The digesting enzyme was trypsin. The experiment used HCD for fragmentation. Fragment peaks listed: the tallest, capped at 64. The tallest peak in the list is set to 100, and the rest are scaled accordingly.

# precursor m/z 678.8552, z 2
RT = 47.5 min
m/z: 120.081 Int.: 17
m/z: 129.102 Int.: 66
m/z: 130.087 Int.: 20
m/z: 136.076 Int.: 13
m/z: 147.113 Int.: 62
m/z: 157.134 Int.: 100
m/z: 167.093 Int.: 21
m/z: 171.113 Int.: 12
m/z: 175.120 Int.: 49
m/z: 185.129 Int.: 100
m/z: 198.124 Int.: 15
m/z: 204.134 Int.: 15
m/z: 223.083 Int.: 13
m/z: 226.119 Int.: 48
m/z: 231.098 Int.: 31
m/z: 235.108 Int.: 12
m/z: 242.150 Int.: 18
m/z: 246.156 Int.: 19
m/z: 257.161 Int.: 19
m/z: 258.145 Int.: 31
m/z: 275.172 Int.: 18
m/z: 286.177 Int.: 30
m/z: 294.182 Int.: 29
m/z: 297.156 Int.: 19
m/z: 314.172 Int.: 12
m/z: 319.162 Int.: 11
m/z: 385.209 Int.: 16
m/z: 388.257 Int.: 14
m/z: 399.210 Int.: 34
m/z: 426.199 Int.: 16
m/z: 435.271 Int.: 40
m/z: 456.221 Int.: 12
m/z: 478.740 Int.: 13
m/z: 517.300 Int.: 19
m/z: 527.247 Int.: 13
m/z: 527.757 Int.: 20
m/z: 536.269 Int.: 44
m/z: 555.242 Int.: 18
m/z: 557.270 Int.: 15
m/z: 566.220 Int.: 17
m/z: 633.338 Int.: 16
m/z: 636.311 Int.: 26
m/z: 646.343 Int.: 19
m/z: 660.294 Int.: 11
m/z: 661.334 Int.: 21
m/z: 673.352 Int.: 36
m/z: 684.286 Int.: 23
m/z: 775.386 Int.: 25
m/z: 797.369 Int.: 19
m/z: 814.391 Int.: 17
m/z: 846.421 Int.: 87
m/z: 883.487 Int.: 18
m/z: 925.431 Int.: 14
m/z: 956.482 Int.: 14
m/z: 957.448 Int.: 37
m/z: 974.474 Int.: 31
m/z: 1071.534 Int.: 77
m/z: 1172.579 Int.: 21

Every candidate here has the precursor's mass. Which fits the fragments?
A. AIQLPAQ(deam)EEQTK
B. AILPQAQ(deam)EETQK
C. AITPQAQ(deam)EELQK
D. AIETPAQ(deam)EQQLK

C. For the b and y ions, the match counts are 3 for A, 4 for B, 13 for C and 5 for D.

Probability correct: 0.99
Explained peaks: 147.113 = y1 | 275.172 = y2 | 388.257 = y3 | 517.300 = y4 | 646.343 = y5 | 775.386 = y6 | 846.421 = y7 | 974.474 = y8 | 1071.534 = y9 | 536.269 = y9^2 | 1172.579 = y10 | 185.129 = b2 | 286.177 = b3 | 129.102 = y1-18 | 130.087 = y1-17 | 257.161 = y2-18 | 258.145 = y2-17 | 957.448 = y8-17 | 478.740 = y8-18^2 | 527.757 = y9-17^2 | 157.134 = a2 | 198.124 = internal PQ-28 | 226.119 = internal PQ | 242.150 = internal LQ | 297.156 = internal PQA | 426.199 = internal PQAQ(deam) | 555.242 = internal PQAQ(deam)E | 684.286 = internal PQAQ(deam)EE